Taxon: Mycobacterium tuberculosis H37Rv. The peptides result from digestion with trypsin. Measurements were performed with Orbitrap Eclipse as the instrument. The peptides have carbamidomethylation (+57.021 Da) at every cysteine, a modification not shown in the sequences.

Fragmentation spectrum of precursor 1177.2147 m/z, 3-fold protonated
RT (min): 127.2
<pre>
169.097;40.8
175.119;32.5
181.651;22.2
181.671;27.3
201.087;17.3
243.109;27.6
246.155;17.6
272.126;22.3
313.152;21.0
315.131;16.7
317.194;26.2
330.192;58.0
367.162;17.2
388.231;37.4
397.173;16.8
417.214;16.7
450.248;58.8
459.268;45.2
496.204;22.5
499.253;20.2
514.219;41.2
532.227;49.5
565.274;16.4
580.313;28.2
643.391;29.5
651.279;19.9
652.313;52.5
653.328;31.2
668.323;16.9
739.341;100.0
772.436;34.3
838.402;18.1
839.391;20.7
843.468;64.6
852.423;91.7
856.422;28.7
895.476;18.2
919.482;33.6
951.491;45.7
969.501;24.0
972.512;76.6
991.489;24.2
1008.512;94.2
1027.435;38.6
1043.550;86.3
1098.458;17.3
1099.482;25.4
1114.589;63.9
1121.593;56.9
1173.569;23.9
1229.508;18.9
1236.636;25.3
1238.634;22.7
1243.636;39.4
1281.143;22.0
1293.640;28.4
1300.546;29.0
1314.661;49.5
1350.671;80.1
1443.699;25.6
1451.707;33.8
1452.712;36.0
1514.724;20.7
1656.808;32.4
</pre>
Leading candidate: AETTEPPSDAGTSQADAMALAAEAEAAEAEALAAAAR
Reliability: 90%
Modifications: none
Theoretical neutral mass: 3528.6162 Da
Fragment ions:
<pre>
169.097;40.8 "unassigned"
175.119;32.5 "y_1"
181.651;22.2 "unassigned"
181.671;27.3 "unassigned"
201.087;17.3 "b_2"
243.109;27.6 "unassigned"
246.155;17.6 "y_2"
272.126;22.3 "internal-AAE"
313.152;21.0 "unassigned"
315.131;16.7 "internal-QAD"
317.194;26.2 "y_3"
330.192;58.0 "unassigned"
367.162;17.2 "unassigned"
388.231;37.4 "y_4"
397.173;16.8 "internal-PPSD"
417.214;16.7 "unassigned"
450.248;58.8 "unassigned"
459.268;45.2 "y_5"
496.204;22.5 "unassigned"
499.253;20.2 "unassigned"
514.219;41.2 "b_5-H2O"
532.227;49.5 "b_5"
565.274;16.4 "unassigned"
580.313;28.2 "unassigned"
643.391;29.5 "y_7"
651.279;19.9 "unassigned"
652.313;52.5 "unassigned"
653.328;31.2 "unassigned"
668.323;16.9 "unassigned"
739.341;100.0 "unassigned"
772.436;34.3 "y_8"
838.402;18.1 "unassigned"
839.391;20.7 "unassigned"
843.468;64.6 "y_9"
852.423;91.7 "unassigned"
856.422;28.7 "unassigned"
895.476;18.2 "unassigned"
919.482;33.6 "unassigned"
951.491;45.7 "unassigned"
969.501;24.0 "unassigned"
972.512;76.6 "y_10"
991.489;24.2 "unassigned"
1008.512;94.2 "unassigned"
1027.435;38.6 "unassigned"
1043.550;86.3 "y_11"
1098.458;17.3 "unassigned"
1099.482;25.4 "unassigned"
1114.589;63.9 "y_12"
1121.593;56.9 "unassigned"
1173.569;23.9 "unassigned"
1229.508;18.9 "unassigned"
1236.636;25.3 "unassigned"
1238.634;22.7 "unassigned"
1243.636;39.4 "y_13"
1281.143;22.0 "unassigned"
1293.640;28.4 "unassigned"
1300.546;29.0 "unassigned"
1314.661;49.5 "y_14"
1350.671;80.1 "unassigned"
1443.699;25.6 "y_15"
1451.707;33.8 "unassigned"
1452.712;36.0 "unassigned"
1514.724;20.7 "unassigned"
1656.808;32.4 "unassigned"
</pre>
Probable co-eluting peptide: GNAINTVGELPAVGSPAPAFTLTGGDLGVISSDQFR (3+, m/z 1176.94): b_3 (243.109), y_3 (450.248), y_4 (565.274), y_6 (739.341), y_7 (852.423), b_9 (856.422), y_8 (951.491), b_10 (969.501), y_9 (1008.512), y_10 (1121.593), y_12 (1293.640), y_13 (1350.671), y_14 (1451.707)